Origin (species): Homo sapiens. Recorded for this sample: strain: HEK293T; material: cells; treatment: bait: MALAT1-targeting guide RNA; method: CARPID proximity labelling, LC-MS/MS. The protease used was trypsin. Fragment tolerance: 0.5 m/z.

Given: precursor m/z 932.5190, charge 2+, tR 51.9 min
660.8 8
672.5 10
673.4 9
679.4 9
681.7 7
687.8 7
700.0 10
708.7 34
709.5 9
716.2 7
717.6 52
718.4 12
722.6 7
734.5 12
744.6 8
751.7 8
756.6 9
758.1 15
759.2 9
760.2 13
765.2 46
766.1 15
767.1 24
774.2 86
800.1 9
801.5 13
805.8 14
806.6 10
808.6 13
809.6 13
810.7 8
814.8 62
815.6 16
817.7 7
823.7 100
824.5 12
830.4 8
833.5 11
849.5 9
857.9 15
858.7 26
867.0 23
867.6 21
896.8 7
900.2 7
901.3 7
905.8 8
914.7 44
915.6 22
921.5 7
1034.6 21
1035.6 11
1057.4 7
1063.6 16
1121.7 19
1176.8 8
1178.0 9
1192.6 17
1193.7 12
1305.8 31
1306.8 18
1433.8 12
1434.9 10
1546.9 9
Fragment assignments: 672.5 y7, 830.4 y9 +SA, 679.4 b8, 921.5 b10 +QN, 1034.6 b11 +L, 1121.7 b12 +S, 1192.6 b13 +A, 1305.8 b14 +L, 1433.8 b16 +GA, 717.6 b16²⁺, 1546.9 b17 +L, 774.2 b17²⁺, 823.7 b18²⁺ +V, 1035.6 b11+i, 1193.7 b13+i, 1306.8 b14+i, 1434.9 b16+i
Plausible peptides:
#1 LHGSVGGAQNLSALGALVSL, 0.99
Mods: none
Formula: C81H138N24O26
Share of listed intensity explained: 39%
Taxon: Homo sapiens
Neutral mass: 1863.023 Da
Order not fixed by the main ion series: L1-A8, Q9-N10, G15-A16, S19-L20